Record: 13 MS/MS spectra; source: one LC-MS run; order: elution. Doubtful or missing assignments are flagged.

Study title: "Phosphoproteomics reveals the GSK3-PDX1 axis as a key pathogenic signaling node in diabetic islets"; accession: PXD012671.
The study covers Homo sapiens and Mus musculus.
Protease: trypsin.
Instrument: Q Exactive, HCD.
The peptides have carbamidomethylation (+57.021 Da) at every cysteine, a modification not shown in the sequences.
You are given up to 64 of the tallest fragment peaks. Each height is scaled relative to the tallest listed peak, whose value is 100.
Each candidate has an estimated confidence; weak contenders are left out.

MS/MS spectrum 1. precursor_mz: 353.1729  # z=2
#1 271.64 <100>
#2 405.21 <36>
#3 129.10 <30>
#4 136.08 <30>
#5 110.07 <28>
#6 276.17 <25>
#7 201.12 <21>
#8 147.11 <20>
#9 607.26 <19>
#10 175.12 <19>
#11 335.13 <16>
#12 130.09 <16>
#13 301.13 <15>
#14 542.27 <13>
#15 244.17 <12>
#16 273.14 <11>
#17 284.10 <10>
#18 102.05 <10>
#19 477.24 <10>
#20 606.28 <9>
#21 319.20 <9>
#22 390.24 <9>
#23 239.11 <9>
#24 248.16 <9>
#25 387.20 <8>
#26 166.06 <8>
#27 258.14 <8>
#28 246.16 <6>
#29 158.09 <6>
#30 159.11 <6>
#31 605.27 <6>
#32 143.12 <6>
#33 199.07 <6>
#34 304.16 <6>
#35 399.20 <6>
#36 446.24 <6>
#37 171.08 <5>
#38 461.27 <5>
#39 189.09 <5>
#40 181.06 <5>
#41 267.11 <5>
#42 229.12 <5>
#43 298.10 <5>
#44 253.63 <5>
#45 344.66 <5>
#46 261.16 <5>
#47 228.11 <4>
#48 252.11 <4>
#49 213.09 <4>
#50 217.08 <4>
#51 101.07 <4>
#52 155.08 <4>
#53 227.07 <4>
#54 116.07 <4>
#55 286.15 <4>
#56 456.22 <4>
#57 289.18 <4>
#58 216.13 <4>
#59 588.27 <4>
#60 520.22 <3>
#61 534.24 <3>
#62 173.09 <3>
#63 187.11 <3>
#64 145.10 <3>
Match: EDAAATK
Posterior probability: 0.90
Elemental formula: C28H48N8O13 | Error: -4.0 ppm
Ions assigned:
ion	m/z
y1-H2O	129.10
y1	147.11
y1-NH3	130.09
a1	102.05
y3	319.20
y4	390.24
y2	248.16
y5	461.27
b3-H2O	298.10
a2	217.08
b2-H2O	227.07
y4-NH3²⁺	187.11

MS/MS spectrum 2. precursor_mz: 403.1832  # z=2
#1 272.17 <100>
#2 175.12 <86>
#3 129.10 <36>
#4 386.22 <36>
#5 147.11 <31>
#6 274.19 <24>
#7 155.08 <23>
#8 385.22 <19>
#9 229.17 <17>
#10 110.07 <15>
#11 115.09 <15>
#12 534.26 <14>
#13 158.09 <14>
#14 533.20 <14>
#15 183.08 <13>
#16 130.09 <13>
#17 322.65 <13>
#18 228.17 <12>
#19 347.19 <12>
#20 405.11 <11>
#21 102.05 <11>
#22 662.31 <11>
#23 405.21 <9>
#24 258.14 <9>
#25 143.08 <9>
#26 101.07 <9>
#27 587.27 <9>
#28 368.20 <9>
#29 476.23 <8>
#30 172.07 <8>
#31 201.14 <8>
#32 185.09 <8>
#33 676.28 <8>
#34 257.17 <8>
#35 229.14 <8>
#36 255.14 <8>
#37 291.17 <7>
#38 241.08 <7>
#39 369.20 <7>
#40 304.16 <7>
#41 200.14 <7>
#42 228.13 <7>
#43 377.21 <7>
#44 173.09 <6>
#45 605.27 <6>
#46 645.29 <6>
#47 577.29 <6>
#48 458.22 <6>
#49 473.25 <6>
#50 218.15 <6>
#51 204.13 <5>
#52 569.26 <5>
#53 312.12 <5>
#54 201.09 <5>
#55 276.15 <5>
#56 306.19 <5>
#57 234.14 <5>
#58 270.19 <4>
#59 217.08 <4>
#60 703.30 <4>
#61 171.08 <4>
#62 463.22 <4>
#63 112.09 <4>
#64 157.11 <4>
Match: EAEEAEK
Posterior probability: 0.99
Elemental formula: C32H52N8O16 | Error: +2.1 ppm
Ions assigned:
ion	m/z
y1-H2O	129.10
y1	147.11
b2-H2O	183.08
y1-NH3	130.09
y3	347.19
a1	102.05
y2-H2O	258.14
y5-H2O	587.27
y4	476.23
a2	173.09
y5	605.27
y4-H2O	458.22
b3-H2O	312.12
b2	201.09
y2	276.15

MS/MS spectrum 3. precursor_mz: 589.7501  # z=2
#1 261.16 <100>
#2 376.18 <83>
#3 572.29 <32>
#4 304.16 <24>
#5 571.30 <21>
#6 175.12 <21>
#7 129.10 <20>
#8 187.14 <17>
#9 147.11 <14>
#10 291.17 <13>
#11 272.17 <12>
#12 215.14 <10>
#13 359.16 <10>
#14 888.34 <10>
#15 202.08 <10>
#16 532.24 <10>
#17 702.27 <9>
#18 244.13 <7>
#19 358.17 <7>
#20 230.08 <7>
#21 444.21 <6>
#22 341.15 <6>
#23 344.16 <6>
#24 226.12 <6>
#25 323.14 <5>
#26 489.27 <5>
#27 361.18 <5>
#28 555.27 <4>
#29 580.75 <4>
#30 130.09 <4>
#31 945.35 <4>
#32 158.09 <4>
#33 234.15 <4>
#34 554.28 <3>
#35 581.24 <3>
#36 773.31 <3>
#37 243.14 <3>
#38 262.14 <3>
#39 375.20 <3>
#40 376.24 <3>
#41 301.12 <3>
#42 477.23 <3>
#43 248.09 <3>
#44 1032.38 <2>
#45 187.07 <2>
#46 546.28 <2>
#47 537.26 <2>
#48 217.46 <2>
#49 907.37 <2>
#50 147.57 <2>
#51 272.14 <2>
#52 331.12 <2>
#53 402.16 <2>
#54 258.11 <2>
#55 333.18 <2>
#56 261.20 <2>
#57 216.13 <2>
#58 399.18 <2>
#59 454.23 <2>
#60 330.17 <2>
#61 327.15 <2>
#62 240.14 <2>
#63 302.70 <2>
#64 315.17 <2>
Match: DRGEEDADGSK
Posterior probability: 0.99
Elemental formula: C44H71N15O23 | Error: +0.8 ppm
Ions assigned:
ion	m/z
y1-H2O	129.10
y1	147.11
y3	291.17
b8	888.34
y10²⁺	532.24
b6	702.27
precursor-H2O²⁺	580.75
y1-NH3	130.09
b9	945.35
y2	234.15
precursor-NH3²⁺	581.24
b7	773.31
y5	477.23
b10	1032.38
y9	907.37
y2-H2O	216.13

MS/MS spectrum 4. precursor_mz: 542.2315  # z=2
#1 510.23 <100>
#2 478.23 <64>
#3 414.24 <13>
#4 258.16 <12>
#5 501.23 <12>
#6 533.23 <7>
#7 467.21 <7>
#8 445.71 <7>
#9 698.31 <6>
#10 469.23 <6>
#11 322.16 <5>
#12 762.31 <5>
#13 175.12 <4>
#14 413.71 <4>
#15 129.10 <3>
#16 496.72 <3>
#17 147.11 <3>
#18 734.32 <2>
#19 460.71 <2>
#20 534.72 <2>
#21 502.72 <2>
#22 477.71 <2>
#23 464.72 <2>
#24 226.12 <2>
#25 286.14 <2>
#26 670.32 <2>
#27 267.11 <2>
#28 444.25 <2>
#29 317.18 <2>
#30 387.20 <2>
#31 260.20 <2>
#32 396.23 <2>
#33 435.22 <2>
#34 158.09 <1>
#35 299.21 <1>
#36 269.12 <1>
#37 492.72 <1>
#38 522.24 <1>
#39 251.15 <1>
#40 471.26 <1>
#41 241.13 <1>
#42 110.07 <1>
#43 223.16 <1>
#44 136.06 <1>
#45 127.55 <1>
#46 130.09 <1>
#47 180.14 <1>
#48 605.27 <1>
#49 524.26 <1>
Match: EREM[Oxidation]AEM[Oxidation]R
Posterior probability: 0.90
Elemental formula: C40H70N14O17S2 | Error: -0.0 ppm
Ions assigned:
ion	m/z
precursor-CH4SO²⁺	510.23
a2	258.16
precursor-H2O²⁺	533.23
y7-CH4SO²⁺	445.71
b6-CH4SO	698.31
y2	322.16
b6	762.31
y1	175.12
a6	734.32
y7²⁺	477.71
a3	387.20
y1-NH3	158.09
b2-NH3	269.12
y4	522.24
y5-CH4SO	605.27

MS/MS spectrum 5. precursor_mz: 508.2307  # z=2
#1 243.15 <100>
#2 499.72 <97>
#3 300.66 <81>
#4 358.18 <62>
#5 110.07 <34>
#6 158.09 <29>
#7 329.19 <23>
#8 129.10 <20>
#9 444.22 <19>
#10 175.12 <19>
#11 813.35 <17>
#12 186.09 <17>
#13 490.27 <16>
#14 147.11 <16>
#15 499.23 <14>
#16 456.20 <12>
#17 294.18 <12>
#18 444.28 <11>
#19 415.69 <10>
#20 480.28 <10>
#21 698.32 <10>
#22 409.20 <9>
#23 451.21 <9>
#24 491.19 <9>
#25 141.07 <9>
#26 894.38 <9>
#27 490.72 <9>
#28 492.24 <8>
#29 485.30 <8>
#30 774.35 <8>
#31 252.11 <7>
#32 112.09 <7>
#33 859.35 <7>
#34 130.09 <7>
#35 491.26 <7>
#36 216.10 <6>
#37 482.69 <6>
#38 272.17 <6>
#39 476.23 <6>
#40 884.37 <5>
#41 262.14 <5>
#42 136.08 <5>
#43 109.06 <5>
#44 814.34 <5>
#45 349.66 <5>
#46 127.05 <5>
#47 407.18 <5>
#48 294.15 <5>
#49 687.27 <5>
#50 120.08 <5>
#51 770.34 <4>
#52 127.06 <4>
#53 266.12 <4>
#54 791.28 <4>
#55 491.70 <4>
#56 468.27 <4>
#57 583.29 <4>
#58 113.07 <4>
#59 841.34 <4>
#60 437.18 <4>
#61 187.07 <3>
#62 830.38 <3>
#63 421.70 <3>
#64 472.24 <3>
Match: NADDDRGPR
Posterior probability: 0.99
Elemental formula: C38H62N16O17 | Error: -1.0 ppm
Ions assigned:
ion	m/z
y4²⁺	243.15
precursor-NH3²⁺	499.72
y5²⁺	300.66
y6²⁺	358.18
a2	158.09
y3	329.19
y1	175.12
y7-NH3	813.35
b2	186.09
precursor-H2O²⁺	499.23
y7²⁺	415.69
y6-NH3	698.32
y8²⁺	451.21
y4	485.30
immonium R-NH3	112.09
y2	272.17
y8-NH3	884.37
y6-NH3²⁺	349.66
y7-NH3²⁺	407.18
b6	687.27
y4-NH3	468.27
y5-NH3	583.29
b8	841.34
AD internal	187.07
y7	830.38

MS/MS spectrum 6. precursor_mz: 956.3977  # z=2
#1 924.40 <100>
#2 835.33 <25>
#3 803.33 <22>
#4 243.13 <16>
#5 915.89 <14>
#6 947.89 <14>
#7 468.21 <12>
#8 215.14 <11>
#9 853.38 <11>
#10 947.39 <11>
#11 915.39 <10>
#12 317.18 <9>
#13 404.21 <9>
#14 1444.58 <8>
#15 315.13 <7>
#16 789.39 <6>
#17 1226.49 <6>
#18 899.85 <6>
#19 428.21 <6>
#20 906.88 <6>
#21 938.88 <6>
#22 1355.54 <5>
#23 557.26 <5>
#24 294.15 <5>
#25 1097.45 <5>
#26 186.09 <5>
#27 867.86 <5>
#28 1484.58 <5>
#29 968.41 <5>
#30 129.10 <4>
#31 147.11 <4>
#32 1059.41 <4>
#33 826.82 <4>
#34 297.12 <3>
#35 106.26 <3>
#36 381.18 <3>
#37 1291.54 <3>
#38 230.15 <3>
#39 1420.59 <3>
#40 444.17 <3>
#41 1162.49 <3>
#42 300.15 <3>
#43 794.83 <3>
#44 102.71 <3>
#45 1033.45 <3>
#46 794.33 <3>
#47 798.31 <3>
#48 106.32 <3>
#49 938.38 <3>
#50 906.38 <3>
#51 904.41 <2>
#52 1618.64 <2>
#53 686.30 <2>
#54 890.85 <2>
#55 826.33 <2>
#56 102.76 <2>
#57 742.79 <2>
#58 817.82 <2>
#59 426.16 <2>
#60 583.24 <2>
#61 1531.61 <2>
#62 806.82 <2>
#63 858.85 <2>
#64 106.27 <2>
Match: LEGQEEEEDNRDSSM[Oxidation]K
Posterior probability: 0.99
Elemental formula: C73H118N22O36S | Error: +0.5 ppm
Ions assigned:
ion	m/z
precursor-CH4SO²⁺	924.40
y14²⁺	835.33
y14-CH4SO²⁺	803.33
b2	243.13
precursor-NH3²⁺	947.89
y4	468.21
a2	215.14
y7	853.38
precursor-H2O²⁺	947.39
y3-CH4SO	317.18
y4-CH4SO	404.21
b12	1444.58
EGQ internal	315.13
y7-CH4SO	789.39
y10	1226.49
y15²⁺	899.85
b4	428.21
y11	1355.54
b5	557.26
y2	294.15
y9	1097.45
GQ internal	186.09
y15-CH4SO²⁺	867.86
y12	1484.58
y8	968.41
y1-H2O	129.10
y1	147.11
b9	1059.41
y14-NH3²⁺	826.82
EGQ-H2O internal	297.12
y3	381.18
y11-CH4SO	1291.54
y2-CH4SO	230.15
y12-CH4SO	1420.59
EGQE internal	444.17
y10-CH4SO	1162.49
b3	300.15
y9-CH4SO	1033.45
b7-NH3	798.31
y8-CH4SO	904.41
b14	1618.64
b6	686.30
y15-H2O²⁺	890.85
y14-H2O²⁺	826.33
y12²⁺	742.79
y5	583.24
b13	1531.61
y13²⁺	806.82

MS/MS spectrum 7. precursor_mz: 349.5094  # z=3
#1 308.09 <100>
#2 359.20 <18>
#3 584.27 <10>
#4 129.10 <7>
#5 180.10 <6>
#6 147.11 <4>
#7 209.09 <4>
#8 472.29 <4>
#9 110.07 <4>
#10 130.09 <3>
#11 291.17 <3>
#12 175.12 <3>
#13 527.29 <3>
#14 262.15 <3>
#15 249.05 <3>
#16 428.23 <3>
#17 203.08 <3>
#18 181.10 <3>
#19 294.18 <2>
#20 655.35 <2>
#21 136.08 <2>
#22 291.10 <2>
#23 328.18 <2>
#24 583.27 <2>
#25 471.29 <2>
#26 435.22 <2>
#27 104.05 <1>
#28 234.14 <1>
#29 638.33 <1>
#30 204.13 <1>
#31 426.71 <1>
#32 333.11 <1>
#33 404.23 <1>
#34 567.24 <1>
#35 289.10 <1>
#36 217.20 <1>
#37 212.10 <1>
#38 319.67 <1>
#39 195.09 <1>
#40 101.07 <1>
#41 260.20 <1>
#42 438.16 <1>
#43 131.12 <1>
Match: IMM[Oxidation]QVHGSK
Posterior probability: 0.65
Other candidates: IM[Oxidation]MQVHGSK (0.25)
The site of the modification is ambiguous.
Ions assigned under the best match:
ion	m/z
y1-H2O	129.10
y1	147.11
immonium H	110.07
y1-NH3	130.09
y3	291.17
y5	527.29
y4	428.23
y6	655.35
y6²⁺	328.18
immonium M	104.05
y2	234.14
y6-NH3	638.33
y6-NH3²⁺	319.67
immonium Q	101.07

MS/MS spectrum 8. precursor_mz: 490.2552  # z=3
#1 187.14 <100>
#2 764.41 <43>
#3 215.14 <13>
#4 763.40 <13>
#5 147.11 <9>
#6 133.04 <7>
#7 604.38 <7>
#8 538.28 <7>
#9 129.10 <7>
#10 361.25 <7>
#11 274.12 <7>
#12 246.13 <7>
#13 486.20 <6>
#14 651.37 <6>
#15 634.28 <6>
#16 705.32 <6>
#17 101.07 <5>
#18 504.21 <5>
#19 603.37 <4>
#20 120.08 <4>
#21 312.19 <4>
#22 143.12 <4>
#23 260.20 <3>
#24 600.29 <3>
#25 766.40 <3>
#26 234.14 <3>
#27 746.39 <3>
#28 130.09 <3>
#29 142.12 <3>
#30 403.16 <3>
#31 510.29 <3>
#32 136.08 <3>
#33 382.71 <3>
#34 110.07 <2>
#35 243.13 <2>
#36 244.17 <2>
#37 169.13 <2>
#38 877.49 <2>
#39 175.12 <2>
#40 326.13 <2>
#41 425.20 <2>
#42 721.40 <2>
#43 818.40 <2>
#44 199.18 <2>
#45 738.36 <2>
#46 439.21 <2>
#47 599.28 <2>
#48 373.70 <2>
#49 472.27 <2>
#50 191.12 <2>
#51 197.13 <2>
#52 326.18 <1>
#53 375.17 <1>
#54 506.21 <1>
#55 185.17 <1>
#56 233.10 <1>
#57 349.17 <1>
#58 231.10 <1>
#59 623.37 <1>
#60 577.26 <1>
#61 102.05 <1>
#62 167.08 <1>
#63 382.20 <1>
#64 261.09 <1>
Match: LGMHVIIAGNNDSK
Posterior probability: 0.90
Elemental formula: C62H105N19O20S | Error: -4.5 ppm
Ions assigned:
ion	m/z
y1	147.11
b5	538.28
y1-H2O	129.10
b6	651.37
y6	634.28
y7	705.32
a2	143.12
y2	234.14
y1-NH3	130.09
a5	510.29
immonium H	110.07
y8	818.40
b4	439.21
y3	349.17
a6	623.37
y5	577.26

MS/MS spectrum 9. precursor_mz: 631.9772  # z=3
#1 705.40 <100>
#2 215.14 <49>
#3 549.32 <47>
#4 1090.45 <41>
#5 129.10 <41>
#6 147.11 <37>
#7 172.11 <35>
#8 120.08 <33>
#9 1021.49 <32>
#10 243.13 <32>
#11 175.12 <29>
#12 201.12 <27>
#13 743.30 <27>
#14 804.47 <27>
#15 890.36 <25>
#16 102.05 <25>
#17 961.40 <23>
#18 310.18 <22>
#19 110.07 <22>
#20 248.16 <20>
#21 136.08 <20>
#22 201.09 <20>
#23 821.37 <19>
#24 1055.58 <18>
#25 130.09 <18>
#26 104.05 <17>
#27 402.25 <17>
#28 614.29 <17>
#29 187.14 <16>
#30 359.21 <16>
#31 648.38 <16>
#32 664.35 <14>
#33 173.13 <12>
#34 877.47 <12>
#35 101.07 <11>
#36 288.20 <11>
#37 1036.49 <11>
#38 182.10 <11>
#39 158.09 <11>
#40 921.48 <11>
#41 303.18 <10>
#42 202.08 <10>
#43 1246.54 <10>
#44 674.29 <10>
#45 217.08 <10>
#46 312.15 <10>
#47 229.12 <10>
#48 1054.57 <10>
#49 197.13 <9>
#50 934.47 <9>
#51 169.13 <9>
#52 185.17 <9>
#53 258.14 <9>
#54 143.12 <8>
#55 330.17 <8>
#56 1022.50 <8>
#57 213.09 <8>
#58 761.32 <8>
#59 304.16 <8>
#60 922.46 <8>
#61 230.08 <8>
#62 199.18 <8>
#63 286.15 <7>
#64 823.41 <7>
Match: EREQMSEAEVGVFVQR
Posterior probability: 0.99
Elemental formula: C79H128N24O28S | Error: +2.5 ppm
Ions assigned:
ion	m/z
y6	705.40
y4	549.32
b9	1090.45
immonium F	120.08
y1	175.12
EV-CO internal	201.12
y7	804.47
b7	890.36
a1	102.05
b8	961.40
EA internal	201.09
immonium M	104.05
y3	402.25
y5	648.38
immonium Q	101.07
y1-NH3	158.09
y2	303.18
b11	1246.54
b5	674.29
SE internal	217.08
EV internal	229.12
b6	761.32
GVF internal	304.16
b2	286.15

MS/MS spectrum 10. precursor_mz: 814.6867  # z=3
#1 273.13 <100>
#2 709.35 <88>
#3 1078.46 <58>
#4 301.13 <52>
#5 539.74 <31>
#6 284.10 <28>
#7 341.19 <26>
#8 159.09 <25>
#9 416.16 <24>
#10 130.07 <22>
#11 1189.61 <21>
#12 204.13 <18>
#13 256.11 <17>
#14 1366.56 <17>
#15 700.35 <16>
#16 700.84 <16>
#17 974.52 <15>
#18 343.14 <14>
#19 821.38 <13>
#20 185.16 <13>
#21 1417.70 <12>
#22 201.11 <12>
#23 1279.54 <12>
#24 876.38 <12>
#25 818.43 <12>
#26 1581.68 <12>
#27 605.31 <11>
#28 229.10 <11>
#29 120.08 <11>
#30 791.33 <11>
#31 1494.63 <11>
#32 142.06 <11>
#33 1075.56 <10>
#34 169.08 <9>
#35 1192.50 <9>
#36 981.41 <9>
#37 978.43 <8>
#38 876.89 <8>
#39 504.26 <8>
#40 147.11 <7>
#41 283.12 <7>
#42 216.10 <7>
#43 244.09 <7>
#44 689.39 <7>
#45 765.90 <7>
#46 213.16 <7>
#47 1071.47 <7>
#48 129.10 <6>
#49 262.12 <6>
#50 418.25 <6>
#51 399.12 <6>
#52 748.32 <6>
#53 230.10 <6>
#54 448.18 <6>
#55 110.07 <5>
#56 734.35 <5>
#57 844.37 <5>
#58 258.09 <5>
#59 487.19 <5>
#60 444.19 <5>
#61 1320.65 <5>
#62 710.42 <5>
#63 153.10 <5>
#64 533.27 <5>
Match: NWDAGFGLSGASSNPCSETYHGK
Posterior probability: 0.99
Elemental formula: C104H148N30O37S | Error: +1.7 ppm
Ions assigned:
ion	m/z
a2	273.13
y9	1078.46
b2	301.13
y9²⁺	539.74
b2-NH3	284.10
y3	341.19
immonium W	159.09
b3	416.16
y2	204.13
y12	1366.56
y7	821.38
y11	1279.54
y17²⁺	876.38
y5	605.31
immonium F	120.08
y15²⁺	791.33
y14	1494.63
y10	1192.50
y8	981.41
y19²⁺	978.43
y1	147.11
b2-H2O	283.12
SGA internal	216.10
DAG internal	244.09
y21²⁺	1071.47
y1-H2O	129.10
GFG internal	262.12
PC-CO internal	230.10
immonium H	110.07
y6	734.35
b8-NH3	844.37
PC internal	258.09
b4	487.19

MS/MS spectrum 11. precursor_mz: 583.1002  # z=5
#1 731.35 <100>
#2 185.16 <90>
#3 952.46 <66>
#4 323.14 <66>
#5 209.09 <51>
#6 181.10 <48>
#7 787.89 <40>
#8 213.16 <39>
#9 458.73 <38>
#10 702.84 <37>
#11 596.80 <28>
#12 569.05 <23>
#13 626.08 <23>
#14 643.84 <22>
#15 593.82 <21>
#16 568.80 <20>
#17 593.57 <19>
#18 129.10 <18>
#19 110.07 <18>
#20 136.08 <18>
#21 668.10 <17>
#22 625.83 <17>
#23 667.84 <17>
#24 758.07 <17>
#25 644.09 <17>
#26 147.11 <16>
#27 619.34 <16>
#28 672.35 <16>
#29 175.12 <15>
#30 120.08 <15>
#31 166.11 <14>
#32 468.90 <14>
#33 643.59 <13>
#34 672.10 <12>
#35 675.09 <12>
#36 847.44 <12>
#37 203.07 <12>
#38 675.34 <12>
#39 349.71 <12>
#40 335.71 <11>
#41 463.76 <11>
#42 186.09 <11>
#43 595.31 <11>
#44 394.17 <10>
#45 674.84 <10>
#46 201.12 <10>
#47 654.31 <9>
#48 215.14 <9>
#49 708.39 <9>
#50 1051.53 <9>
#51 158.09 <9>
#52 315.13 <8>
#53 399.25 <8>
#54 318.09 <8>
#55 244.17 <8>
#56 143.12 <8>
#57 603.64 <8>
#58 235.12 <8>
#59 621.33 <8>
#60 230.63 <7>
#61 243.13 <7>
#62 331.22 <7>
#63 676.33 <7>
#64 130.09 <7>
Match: EPNAEVPRPIPHIGPDYIPTEEERR
Posterior probability: 0.90
Elemental formula: C128H199N37O41 | Error: +0.8 ppm
Ions assigned:
ion	m/z
y12²⁺	731.35
b3-H2O	323.14
b2-H2O	209.09
y13²⁺	787.89
y7²⁺	458.73
y11²⁺	702.84
y9²⁺	596.80
immonium H	110.07
immonium Y	136.08
y19³⁺	758.07
y1	175.12
y2²⁺	166.11
y11³⁺	468.90
b4-H2O	394.17
y10²⁺	654.31
y1-NH3	158.09
NAE internal	315.13
y15³⁺	603.64
y3²⁺	230.63
y2	331.22

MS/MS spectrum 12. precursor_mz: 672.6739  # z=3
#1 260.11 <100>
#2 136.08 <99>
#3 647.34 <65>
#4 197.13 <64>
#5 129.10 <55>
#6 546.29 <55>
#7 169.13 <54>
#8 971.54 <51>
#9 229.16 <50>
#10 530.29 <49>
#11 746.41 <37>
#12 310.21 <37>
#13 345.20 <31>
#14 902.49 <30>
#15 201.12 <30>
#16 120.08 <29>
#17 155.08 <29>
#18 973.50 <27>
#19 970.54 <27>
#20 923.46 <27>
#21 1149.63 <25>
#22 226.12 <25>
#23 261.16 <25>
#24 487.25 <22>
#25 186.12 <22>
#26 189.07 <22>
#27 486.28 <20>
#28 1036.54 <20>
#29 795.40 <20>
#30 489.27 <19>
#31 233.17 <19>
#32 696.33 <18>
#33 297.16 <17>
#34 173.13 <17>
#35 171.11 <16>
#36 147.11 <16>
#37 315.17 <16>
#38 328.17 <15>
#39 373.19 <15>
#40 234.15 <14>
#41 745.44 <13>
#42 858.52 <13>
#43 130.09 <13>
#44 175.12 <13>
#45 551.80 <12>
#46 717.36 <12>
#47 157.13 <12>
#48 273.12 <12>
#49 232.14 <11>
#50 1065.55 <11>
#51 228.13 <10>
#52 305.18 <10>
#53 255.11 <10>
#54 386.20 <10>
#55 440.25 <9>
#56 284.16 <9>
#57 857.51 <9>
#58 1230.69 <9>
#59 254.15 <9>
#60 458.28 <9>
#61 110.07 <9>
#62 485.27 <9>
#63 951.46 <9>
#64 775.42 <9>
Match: ATAPVSFNYYGVVTGPSASK
Posterior probability: 0.99
Elemental formula: C92H138N22O29 | Error: -0.1 ppm
Ions assigned:
ion	m/z
immonium Y	136.08
y7	647.34
y1-H2O	129.10
y6	546.29
y8	746.41
y10	902.49
immonium F	120.08
b2-H2O	155.08
a9	923.46
b3-H2O	226.12
y5	489.27
y1	147.11
y7-H2O²⁺	315.17
y2	234.15
y1-NH3	130.09
y11	1065.55
y3	305.18
b5	440.25
PVS internal	284.16
b9	951.46

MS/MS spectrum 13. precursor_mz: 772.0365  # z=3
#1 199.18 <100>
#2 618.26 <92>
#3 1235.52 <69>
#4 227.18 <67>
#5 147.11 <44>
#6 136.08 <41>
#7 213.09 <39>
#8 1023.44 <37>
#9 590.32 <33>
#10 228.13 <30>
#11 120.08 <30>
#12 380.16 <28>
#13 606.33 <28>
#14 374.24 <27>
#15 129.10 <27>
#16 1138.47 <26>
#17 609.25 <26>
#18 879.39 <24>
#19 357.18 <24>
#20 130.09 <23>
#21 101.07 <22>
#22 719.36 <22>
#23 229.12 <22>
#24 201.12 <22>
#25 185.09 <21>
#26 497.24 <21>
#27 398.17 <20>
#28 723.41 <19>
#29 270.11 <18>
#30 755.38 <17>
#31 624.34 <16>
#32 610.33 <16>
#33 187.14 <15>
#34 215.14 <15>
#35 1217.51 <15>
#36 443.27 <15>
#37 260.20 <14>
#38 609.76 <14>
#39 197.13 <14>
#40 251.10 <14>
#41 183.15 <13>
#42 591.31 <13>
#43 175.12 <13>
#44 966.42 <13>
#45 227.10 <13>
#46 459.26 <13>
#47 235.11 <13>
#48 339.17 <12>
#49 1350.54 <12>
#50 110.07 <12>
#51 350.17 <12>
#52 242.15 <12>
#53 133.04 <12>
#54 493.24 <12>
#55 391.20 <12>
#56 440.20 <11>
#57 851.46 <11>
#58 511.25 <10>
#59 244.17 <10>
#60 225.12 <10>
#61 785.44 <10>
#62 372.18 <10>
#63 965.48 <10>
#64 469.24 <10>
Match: IIFSYVQLDPDGSCESENIK
Posterior probability: 0.99
Elemental formula: C101H156N24O36S | Error: +1.8 ppm
Ions assigned:
ion	m/z
a2	199.18
y11²⁺	618.26
y11	1235.52
b2	227.18
y1	147.11
immonium Y	136.08
DP internal	213.09
y9	1023.44
y5	590.32
VQ internal	228.13
immonium F	120.08
FSY-H2O internal	380.16
b5-H2O	606.33
b3	374.24
y1-H2O	129.10
y10	1138.47
y11-H2O²⁺	609.25
y7	879.39
QLD internal	357.18
y1-NH3	130.09
immonium Q	101.07
y6	719.36
LD internal	229.12
LD-CO internal	201.12
DP-CO internal	185.09
FSYV internal	497.24
FSY internal	398.17
b6	723.41
PDG internal	270.11
b5	624.34
y11-H2O	1217.51
b4-H2O	443.27
y2	260.20
SY internal	251.10
y8	966.42
FS internal	235.11
y12	1350.54
SYV internal	350.17
QL internal	242.15
immonium C(cam)	133.04
YVQ internal	391.20
y7²⁺	440.20
b7	851.46
IFSY internal	511.25